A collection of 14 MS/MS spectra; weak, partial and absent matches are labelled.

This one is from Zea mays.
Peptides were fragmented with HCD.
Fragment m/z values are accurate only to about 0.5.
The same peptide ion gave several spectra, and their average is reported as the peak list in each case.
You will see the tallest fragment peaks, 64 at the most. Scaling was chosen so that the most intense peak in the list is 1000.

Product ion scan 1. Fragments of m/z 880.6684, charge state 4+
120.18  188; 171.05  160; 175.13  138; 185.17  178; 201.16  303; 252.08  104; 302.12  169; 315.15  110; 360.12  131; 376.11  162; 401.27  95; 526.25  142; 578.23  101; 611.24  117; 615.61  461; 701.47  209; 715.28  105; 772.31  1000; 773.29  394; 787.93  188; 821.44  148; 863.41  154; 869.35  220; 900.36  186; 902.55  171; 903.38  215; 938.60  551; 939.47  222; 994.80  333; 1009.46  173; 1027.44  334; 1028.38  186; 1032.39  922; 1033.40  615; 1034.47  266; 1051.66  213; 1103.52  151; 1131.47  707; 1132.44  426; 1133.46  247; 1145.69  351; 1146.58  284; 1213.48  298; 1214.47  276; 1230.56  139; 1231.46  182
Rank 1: RPASNMDPYVVTSLIAETTM(+15.99)LWEPSHSNGDGK
Estimated probability: 0.90
Elemental formula: C151H235N41O52S2
Calculated monoisotopic mass: 3518.6446 Da
Cleavages seen: 15 of 31
Residues the ladder does not order: R1-N5, M6-D7, T12-S13, E17-T18, T19-L21, E23-P24, S25-N28, G29-K32
Identified fragments:
- 302.12: y3-NH3
- 376.11: y4
- 401.27: y8 2+
- 526.25: b5
- 772.31: b7
- 773.29: b7 M+1
- 787.93: y14 2+
- 869.35: b8
- 903.38: y16 2+
- 938.60: y17 2+
- 994.80: y18 2+
- 1009.46: y10-H2O
- 1027.44: y10
- 1028.38: y10 M+1
- 1032.39: b9
- 1033.40: b9 M+1
- 1051.66: y19 2+
- 1103.52: a10
- 1131.47: b10
- 1132.44: b10 M+1
- 1145.69: y21 2+
- 1213.48: y11
- 1214.47: y11 M+1
- 1230.56: b11

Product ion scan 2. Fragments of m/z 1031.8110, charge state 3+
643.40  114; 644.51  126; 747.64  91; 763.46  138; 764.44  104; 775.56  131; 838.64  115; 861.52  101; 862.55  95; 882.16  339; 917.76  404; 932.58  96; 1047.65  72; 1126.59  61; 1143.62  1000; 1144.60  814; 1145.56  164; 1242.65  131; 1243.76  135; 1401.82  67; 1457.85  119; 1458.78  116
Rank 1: SPLDTN(+0.98)GHGTHTSSTAAGSAVPNAAFFDYAK
Estimated probability: 0.70
Next best: SPLDTNGHGTHTSSTAAGSAVPN(+0.98)AAFFDYAK 0.15
Localization is not certain.
Identified fragments for the leading candidate:
- 643.40: y5
- 838.64: b18-H2O 2+
- 861.52: y7
- 882.16: b19-H2O 2+
- 917.76: b20-H2O 2+
- 932.58: y8
- 1126.59: y10-NH3
- 1143.62: y10
- 1144.60: y10 M+1
- 1242.65: y11
- 1457.85: y14
- 1458.78: y14 M+1

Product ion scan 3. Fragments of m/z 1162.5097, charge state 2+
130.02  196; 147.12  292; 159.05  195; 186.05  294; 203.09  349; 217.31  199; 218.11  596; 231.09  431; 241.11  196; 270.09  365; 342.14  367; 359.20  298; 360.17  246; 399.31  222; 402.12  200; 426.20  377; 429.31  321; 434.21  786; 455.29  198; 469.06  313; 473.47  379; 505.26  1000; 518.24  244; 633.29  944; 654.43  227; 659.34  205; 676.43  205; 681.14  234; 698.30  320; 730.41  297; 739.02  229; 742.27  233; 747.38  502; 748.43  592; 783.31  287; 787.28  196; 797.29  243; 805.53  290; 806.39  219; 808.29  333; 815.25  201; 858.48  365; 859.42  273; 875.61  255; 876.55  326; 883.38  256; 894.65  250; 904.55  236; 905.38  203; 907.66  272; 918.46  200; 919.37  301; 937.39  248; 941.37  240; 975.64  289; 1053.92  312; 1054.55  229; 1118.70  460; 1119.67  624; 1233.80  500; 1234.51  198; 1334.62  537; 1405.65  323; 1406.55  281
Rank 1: TEESASEGQATNGSVQN(+0.98)GAATDAK
Estimated probability: 0.70
Next best: TEESASEGQATN(+0.98)GSVQNGAATDAK 0.20; TEESASEGQATNGSVQ(+0.98)NGAATDAK 0.10
Localization is not certain.
Identified fragments for the leading candidate:
- 130.02: y1-NH3
- 147.12: y1
- 203.09: a2
- 218.11: y2
- 231.09: b2
- 342.14: b3-H2O
- 360.17: b3
- 434.21: y4
- 505.26: y5
- 518.24: b5
- 633.29: y7
- 730.41: y8-H2O
- 748.43: y8
- 876.55: y9
- 919.37: b9
- 975.64: y10
- 1119.67: y12
- 1234.51: a13
- 1334.62: y14
- 1405.65: y15
- 1406.55: y15 M+1

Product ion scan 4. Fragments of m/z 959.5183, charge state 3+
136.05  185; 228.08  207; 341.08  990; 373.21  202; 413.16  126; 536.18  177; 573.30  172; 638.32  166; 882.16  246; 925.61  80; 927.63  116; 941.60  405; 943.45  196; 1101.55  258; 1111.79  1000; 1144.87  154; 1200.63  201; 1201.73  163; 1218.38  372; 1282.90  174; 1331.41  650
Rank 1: TIPEN(+0.98)VLINYVGPQHVQDATIEAILK
Estimated probability: 0.60
Next best: TIPENVLIN(+0.98)YVGPQHVQDATIEAILK 0.20
Localization is not certain.
Identified fragments for the leading candidate:
- 136.05: Y immonium
- 373.21: y3
- 413.16: a4
- 573.30: y5
- 638.32: b6-NH3
- 941.60: y17 2+
- 943.45: b17-H2O 2+
- 1101.55: y10
- 1111.79: y20 2+
- 1200.63: y11
- 1201.73: y11 M+1
- 1218.38: y22 2+
- 1282.90: y23 2+
- 1331.41: y24 2+

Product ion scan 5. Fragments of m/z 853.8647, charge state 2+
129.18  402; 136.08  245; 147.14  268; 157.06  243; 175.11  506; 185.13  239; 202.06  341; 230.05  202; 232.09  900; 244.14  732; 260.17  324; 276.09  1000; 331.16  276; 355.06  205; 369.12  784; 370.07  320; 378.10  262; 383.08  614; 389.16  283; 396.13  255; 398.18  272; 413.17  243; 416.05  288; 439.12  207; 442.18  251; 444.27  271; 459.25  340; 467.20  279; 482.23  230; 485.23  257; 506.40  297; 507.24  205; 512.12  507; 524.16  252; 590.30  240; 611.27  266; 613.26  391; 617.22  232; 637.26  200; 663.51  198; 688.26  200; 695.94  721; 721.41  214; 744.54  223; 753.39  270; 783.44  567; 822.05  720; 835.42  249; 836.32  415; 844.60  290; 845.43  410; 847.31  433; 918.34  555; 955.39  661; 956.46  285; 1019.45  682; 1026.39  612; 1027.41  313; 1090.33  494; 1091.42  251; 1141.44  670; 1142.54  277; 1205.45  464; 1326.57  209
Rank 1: SNN(+0.98)GGADATASM(+15.99)MLHGR
Estimated probability: 0.80
Next best: SNN(+0.98)GGADATASMM(+15.99)LHGR 0.20
Localization is not certain.
Identified fragments for the leading candidate:
- 157.06: y1-H2O
- 175.11: y1
- 185.13: b2-NH3
- 202.06: b2
- 232.09: y2
- 369.12: y3
- 413.17: b5-H2O
- 482.23: y4
- 485.23: b6-NH3
- 613.26: y5
- 617.22: b7
- 688.26: b8
- 695.94: y14 2+
- 753.39: y15 2+
- 844.60: p-H2O 2+
- 847.31: y7
- 918.34: y8
- 1019.45: y9
- 1090.33: y10
- 1091.42: y10 M+1
- 1205.45: y11

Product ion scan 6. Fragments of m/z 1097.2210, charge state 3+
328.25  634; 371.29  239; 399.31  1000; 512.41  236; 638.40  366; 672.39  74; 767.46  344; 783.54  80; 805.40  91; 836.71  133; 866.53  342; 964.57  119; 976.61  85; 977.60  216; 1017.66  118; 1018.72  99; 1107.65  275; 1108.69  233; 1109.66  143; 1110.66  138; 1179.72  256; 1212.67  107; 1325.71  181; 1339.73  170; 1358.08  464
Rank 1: VIDALPVTAHPMTQ(+0.98)FTAGIM(+15.99)ALQVESEFQK
Estimated probability: 0.65
Next best: VIDALPVTAHPMTQFTAGIM(+15.99)ALQ(+0.98)VESEFQK 0.15; VIDALPVTAHPM(+15.99)TQ(+0.98)FTAGIMALQVESEFQK 0.05
Localization is not certain.
Identified fragments for the leading candidate:
- 328.25: b3
- 371.29: a4
- 399.31: b4
- 512.41: b5
- 638.40: y5
- 767.46: y6
- 866.53: y7
- 976.61: y8-H2O
- 977.60: y8-NH3
- 1017.66: b10
- 1107.65: y9
- 1108.69: y9 M+1
- 1212.67: b23 2+
- 1325.71: y11

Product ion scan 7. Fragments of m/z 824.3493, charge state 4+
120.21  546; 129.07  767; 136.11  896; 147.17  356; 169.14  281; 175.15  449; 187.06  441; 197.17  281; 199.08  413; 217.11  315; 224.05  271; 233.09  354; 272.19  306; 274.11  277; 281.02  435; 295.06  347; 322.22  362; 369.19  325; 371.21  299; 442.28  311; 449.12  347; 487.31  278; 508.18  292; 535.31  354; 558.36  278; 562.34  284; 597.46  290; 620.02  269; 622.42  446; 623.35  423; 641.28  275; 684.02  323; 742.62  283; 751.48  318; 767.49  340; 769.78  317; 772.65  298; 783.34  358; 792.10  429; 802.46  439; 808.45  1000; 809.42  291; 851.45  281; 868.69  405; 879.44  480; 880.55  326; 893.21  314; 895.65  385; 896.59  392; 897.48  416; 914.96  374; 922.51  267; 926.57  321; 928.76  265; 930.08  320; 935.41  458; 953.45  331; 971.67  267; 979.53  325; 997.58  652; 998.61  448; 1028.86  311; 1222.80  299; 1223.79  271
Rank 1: TDVDRPVITPAGPS(+79.97)GPS(+79.97)S(+79.97)PQSEAGESNVFR
Estimated probability: 0.30
Next best: TDVDRPVITPAGPS(+79.97)GPSS(+79.97)PQS(+79.97)EAGESNVFR 0.25; TDVDRPVITPAGPSGPS(+79.97)S(+79.97)PQS(+79.97)EAGESNVFR 0.20; TDVDRPVITPAGPS(+79.97)GPS(+79.97)SPQS(+79.97)EAGESNVFR 0.05
Localization is not certain.
Identified fragments for the leading candidate:
- 120.21: F immonium
- 175.15: y1
- 199.08: b2-H2O
- 217.11: b2
- 322.22: y2
- 535.31: y4
- 622.42: y5
- 751.48: y6
- 772.65: b15 2+
- 783.34: b7
- 808.45: y7
- 809.42: y7 M+1
- 879.44: y8
- 880.55: y8 M+1
- 896.59: b8
- 997.58: b9
- 998.61: b9 M+1
- 1222.80: b12

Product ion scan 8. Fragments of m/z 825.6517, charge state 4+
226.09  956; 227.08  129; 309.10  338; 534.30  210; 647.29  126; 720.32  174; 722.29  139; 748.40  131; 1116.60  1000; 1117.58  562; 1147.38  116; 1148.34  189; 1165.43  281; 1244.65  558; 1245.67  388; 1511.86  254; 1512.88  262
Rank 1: TEDVQM(+15.99)NDSEPQ(+0.98)PAASAPAVGAPALSTLHHLK
Estimated probability: 0.85
Elemental formula: C140H223N39O51S
Calculated monoisotopic mass: 3298.5776 Da
Cleavages seen: 8 of 31
Residues the ladder does not order: T1-M6, N7-E10, P11-A17, P18-V20, G21-A22, P23-S26, H29-K32
Identified fragments:
- 534.30: y4
- 647.29: y5
- 720.32: b6
- 748.40: y6
- 1116.60: y10
- 1117.58: y10 M+1
- 1147.38: b10-H2O
- 1148.34: b10-NH3
- 1165.43: b10
- 1244.65: y12
- 1245.67: y12 M+1
- 1511.86: y15

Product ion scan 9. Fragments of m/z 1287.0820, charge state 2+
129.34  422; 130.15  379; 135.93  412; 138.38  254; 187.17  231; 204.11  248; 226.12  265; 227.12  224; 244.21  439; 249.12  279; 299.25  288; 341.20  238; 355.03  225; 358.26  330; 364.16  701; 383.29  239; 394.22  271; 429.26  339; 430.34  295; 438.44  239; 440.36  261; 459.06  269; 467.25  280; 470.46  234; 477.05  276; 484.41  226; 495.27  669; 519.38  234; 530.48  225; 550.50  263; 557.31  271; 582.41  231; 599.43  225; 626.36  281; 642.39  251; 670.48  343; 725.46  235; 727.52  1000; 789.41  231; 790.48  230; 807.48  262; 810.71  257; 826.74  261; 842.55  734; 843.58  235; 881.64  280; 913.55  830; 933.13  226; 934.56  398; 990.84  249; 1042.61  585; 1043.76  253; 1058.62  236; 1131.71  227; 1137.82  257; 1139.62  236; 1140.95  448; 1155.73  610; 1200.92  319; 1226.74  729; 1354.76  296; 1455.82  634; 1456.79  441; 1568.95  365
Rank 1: TM(+15.99)DMMYTDITQALEAN(+0.98)GIQANPK
Estimated probability: 0.95
Elemental formula: C107H173N27O40S3
Calculated monoisotopic mass: 2572.1495 Da
Cleavages seen: 19 of 22
Residues the ladder does not order: T1-M2, T7-D8, P22-K23
Identified fragments:
- 244.21: y2
- 249.12: b2
- 341.20: y3-NH3
- 358.26: y3
- 364.16: b3
- 429.26: y4
- 467.25: a4
- 495.27: b4
- 557.31: y5
- 626.36: b5
- 670.48: y6
- 727.52: y7
- 789.41: b6
- 842.55: y8
- 843.58: y8 M+1
- 913.55: y9
- 1042.61: y10
- 1043.76: y10 M+1
- 1155.73: y11
- 1226.74: y12
- 1354.76: y13
- 1455.82: y14
- 1456.79: y14 M+1
- 1568.95: y15

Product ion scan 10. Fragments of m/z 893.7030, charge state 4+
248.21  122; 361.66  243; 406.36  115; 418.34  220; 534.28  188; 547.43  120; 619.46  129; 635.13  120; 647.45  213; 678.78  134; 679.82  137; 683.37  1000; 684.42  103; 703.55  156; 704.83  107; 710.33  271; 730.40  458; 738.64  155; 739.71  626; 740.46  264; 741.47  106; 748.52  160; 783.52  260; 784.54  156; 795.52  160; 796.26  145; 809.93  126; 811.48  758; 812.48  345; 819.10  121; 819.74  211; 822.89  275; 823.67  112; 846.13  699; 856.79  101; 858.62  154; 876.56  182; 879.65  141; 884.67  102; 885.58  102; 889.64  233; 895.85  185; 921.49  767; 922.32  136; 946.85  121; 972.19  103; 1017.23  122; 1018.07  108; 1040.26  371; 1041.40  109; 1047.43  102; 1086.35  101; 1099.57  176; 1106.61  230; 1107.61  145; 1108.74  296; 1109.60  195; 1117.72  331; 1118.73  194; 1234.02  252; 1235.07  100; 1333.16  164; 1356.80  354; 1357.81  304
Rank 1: RGEAPATGAPPTPQAHHQHHHPAAPTIAVSDSSLK
Estimated probability: 0.90
Elemental formula: C154H239N51O48
Calculated monoisotopic mass: 3570.7829 Da
Cleavages seen: 10 of 34
Residues the ladder does not order: R1-T7, G8-A9, P13-H16, H17-Q18, P22-A24, P25-A28, V29-K35
Identified fragments:
- 406.36: b9 2+
- 683.37: b7
- 684.42: b7 M+1
- 739.71: b21 3+
- 811.48: b9
- 812.48: b9 M+1
- 856.79: y24 3+
- 884.67: y17 2+
- 921.49: y26 3+
- 946.85: b28 3+
- 1017.23: y19 2+
- 1040.26: b20 2+
- 1106.61: b12
- 1107.61: b12 M+1
- 1108.74: b21 2+
- 1117.72: y11
- 1118.73: y11 M+1
- 1234.02: y23 2+
- 1356.80: y14
- 1357.81: y14 M+1

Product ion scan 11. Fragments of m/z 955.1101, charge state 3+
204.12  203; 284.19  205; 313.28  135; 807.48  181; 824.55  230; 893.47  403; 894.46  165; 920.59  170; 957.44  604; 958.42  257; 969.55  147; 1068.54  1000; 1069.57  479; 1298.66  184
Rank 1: VHQTGDVSLMPDVSVELVSNM(+15.99)M(+15.99)EEGK
Estimated probability: 0.60
Identified fragments:
- 204.12: y2
- 807.48: b8-NH3
- 824.55: b8
- 920.59: b9-NH3
- 957.44: y8
- 958.42: y8 M+1
- 1068.54: b10
- 1069.57: b10 M+1
- 1298.66: y11

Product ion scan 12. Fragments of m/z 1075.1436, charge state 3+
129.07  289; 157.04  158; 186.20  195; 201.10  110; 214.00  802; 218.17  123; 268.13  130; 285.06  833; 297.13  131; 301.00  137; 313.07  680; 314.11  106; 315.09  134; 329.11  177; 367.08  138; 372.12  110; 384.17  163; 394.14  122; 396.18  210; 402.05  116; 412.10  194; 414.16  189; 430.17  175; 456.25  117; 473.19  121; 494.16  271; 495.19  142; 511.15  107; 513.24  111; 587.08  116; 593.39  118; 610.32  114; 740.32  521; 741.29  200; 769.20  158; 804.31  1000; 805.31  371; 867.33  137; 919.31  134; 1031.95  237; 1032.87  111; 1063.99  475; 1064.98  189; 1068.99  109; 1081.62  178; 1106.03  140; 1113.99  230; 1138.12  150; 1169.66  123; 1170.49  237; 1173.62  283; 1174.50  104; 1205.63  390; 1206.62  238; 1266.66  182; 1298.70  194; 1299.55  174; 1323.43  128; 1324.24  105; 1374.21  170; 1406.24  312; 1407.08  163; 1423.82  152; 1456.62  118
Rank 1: VGGVVTNWALVSM(+15.99)N(+0.98)HDTQSC(+57.02)MDPNVM(+15.99)EAK
Estimated probability: 0.35
Next best: VGGVVTNWALVSM(+15.99)NHDTQ(+0.98)SC(+57.02)MDPNVM(+15.99)EAK 0.25; VGGVVTNWALVSM(+15.99)NHDTQSC(+57.02)MDPN(+0.98)VM(+15.99)EAK 0.15; VGGVVTN(+0.98)WALVSM(+15.99)NHDTQSC(+57.02)MDPNVM(+15.99)EAK 0.10
Localization is not certain.
Identified fragments for the leading candidate:
- 129.07: a2 or y1-H2O
- 157.04: b2
- 214.00: b3
- 218.17: y2
- 285.06: a4
- 297.13: y5 2+
- 313.07: b4
- 329.11: y3-H2O
- 384.17: a5
- 394.14: b5-H2O
- 412.10: b5
- 494.16: y4
- 513.24: b6
- 610.32: b7-NH3
- 804.31: y7
- 805.31: y7 M+1
- 867.33: b9-NH3
- 919.31: y8
- 1063.99: y18 2+
- 1113.99: y19 2+
- 1170.49: y20 2+
- 1205.63: y21 2+
- 1406.24: y24 2+
- 1456.62: y25 2+

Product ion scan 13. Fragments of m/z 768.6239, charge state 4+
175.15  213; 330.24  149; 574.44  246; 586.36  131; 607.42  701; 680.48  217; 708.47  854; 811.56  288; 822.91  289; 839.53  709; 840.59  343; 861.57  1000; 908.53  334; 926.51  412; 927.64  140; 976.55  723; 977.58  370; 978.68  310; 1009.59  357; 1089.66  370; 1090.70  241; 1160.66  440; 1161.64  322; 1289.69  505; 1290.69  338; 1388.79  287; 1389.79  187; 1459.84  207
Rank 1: RFGFVTMSTAEEANAAVEALN(+0.98)GTEVGDRK
Estimated probability: 0.90
Elemental formula: C130H207N37O47S
Calculated monoisotopic mass: 3070.4666 Da
Cleavages seen: 13 of 28
Residues the ladder does not order: R1-V5, T9-A13, N14-A15, G22-E24, V25-K29
Identified fragments:
- 574.44: y5
- 607.42: b5
- 680.48: a6
- 708.47: b6
- 811.56: a7
- 822.91: y16 2+
- 839.53: b7
- 840.59: b7 M+1
- 861.57: y8
- 908.53: b8-H2O
- 926.51: b8
- 927.64: b8 M+1
- 976.55: y9
- 977.58: y9 M+1
- 1009.59: b9-H2O
- 1089.66: y10
- 1090.70: y10 M+1
- 1160.66: y11
- 1161.64: y11 M+1
- 1289.69: y12
- 1290.69: y12 M+1
- 1388.79: y13
- 1389.79: y13 M+1
- 1459.84: y14

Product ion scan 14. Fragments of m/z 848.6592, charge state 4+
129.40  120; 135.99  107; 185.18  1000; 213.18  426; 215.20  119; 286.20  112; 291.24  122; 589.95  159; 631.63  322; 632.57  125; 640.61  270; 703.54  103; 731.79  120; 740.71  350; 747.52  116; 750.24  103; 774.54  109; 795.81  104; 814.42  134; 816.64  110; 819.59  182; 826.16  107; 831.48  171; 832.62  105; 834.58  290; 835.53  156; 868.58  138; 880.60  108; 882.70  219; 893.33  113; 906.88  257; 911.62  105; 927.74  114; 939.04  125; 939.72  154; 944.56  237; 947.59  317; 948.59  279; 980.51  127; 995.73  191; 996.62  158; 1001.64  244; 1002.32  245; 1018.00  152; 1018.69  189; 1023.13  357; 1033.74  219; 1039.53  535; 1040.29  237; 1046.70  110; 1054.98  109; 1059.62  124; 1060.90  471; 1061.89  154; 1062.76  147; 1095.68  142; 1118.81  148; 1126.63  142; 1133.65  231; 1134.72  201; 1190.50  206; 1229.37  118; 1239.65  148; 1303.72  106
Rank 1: VIIGDIM(+15.99)IDHSGPMLETHLLMDIGMM(+15.99)TM(+15.99)TK
Estimated probability: 0.30
Next best: VIIGDIM(+15.99)IDHSGPMLETHLLMDIGM(+15.99)MTM(+15.99)TK 0.25; VIIGDIM(+15.99)IDHSGPMLETHLLMDIGM(+15.99)M(+15.99)TMTK 0.15; VIIGDIMIDHSGPM(+15.99)LETHLLMDIGMM(+15.99)TM(+15.99)TK 0.05
Localization is not certain.
Identified fragments for the leading candidate:
- 185.18: a2
- 213.18: b2
- 774.54: y6
- 814.42: y7-NH3
- 831.48: y7
- 832.62: y7 M+1
- 944.56: y8
- 1023.13: y27 3+
- 1059.62: y9
- 1060.90: y28 3+
- 1095.68: a10
- 1190.50: y10
- 1239.65: a12
- 1303.72: y11